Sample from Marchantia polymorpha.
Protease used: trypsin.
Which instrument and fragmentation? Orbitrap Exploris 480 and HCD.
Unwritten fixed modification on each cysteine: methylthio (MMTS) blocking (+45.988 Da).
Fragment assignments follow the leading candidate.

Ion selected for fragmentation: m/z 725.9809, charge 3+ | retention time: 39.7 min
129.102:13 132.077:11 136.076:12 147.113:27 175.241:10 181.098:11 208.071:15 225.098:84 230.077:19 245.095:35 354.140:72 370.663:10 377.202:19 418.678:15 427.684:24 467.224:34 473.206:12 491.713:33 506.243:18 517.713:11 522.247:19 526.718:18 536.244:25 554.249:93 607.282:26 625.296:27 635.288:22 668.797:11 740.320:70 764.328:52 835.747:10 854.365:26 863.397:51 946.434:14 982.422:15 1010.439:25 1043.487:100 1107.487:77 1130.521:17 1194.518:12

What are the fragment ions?
y1-H2O: 129.102
y1: 147.113
b2: 225.098
internal-DN: 230.077
internal-PM[+15.9949]: 245.095
b3: 354.140
b7²⁺: 370.663
y3: 377.202
b8-H2O²⁺: 418.678
b8²⁺: 427.684
b4: 467.224
internal-PM[+15.9949]VE: 473.206
b9²⁺: 491.713
y4: 506.243
b10-NH3²⁺: 526.718
b5-H2O: 536.244
b5: 554.249
b6-H2O: 607.282
b6: 625.296
y5: 635.288
b7: 740.320
y6: 764.328
b8: 854.365
y7: 863.397
y8-CH4SO: 946.434
b9: 982.422
y8: 1010.439
y9-CH4SO: 1043.487
y9: 1107.487
y10-CH4SO: 1130.521
y10: 1194.518

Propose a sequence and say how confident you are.
SHELSADNQSPM[+15.9949]VEEETEK (0.99)

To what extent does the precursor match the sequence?
theoretical_mz=725.9831; error=-3.0 ppm.

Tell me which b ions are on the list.
b2, b3, b4, b5, b6, b7, b8 and b9.